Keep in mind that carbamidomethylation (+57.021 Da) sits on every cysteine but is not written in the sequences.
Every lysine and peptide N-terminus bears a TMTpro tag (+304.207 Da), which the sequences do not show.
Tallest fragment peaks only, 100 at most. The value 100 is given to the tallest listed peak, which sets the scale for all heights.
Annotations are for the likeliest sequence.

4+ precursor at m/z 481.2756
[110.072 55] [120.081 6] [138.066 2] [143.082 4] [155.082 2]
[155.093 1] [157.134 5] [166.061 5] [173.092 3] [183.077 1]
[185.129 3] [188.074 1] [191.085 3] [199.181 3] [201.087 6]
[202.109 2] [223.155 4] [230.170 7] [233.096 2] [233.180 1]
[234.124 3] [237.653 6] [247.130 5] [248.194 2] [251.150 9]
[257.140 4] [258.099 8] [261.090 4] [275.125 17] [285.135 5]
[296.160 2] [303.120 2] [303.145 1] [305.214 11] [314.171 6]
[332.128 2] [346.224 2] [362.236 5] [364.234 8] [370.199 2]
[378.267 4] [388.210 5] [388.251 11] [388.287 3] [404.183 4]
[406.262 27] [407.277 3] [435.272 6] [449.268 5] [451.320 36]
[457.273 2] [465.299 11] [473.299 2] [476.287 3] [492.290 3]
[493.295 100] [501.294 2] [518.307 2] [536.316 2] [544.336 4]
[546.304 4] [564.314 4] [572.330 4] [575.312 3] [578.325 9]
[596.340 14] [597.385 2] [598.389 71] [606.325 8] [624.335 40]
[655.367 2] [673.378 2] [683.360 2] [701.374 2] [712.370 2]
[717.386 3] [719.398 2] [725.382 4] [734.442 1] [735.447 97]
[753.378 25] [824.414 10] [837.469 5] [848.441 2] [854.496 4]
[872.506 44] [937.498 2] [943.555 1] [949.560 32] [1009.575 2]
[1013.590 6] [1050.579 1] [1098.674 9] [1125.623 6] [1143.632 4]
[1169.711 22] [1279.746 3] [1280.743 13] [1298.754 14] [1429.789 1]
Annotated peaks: 451.320 y1 | 598.389 y2 | 735.447 y3 | 872.506 y4 | 1098.674 y6 | 1169.711 y7 | 1298.754 y8 | 1429.789 y9 | 406.262 b1 | 493.295 b2 | 624.335 b3 | 753.378 b4 | 824.414 b5 | 937.498 b6 | 1050.579 b7 | 854.496 y4-18 | 1280.743 y8-18 | 606.325 b3-18 | 378.267 a1 | 465.299 a2 | 596.340 a3 | 725.382 a4 | 157.134 AL-28 internal | 173.092 EA-28 internal | 183.077 EA-18 internal | 185.129 AL internal | 201.087 EA internal | 223.155 IH-28 internal | 233.096 ME-28 internal | 247.130 HH-28 internal | 251.150 IH internal | 257.140 HF-28 internal | 261.090 ME internal | 275.125 HH internal | 285.135 HF internal | 296.160 EAL-18 internal | 314.171 EAL internal | 332.128 MEA internal | 364.234 LIH internal | 388.210 IHH internal | 435.272 ALIH internal | 501.294 LIHH internal | 110.072 imm H | 120.081 imm F | 305.214 cleaved tag
Top candidate: TSMEALIHHFK (99%)
Elemental formula: C75[13C]14H142N18[15N]4O22S | Precursor mass error: -0.4 ppm | Cleavages seen: 10 of 10 | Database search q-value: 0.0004 | From protein: NADH dehydrogenase [ubiquinone] iron-sulfur protein 2, mitochondrial (NDUFS2, A0A9F2KV97) | Neutral mass: 1921.073 Da

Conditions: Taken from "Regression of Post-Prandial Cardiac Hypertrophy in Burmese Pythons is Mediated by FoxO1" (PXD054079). The origin of the sample is Python bivittatus. The sample: material: heart ventricle tissue; mixed: pooled feeding timepoints (TMT multiplex). The digest was prepared with trypsin. Instrument = Q Exactive HF-X. Fragments with a clear isotope pattern were recalculated as singly charged ions.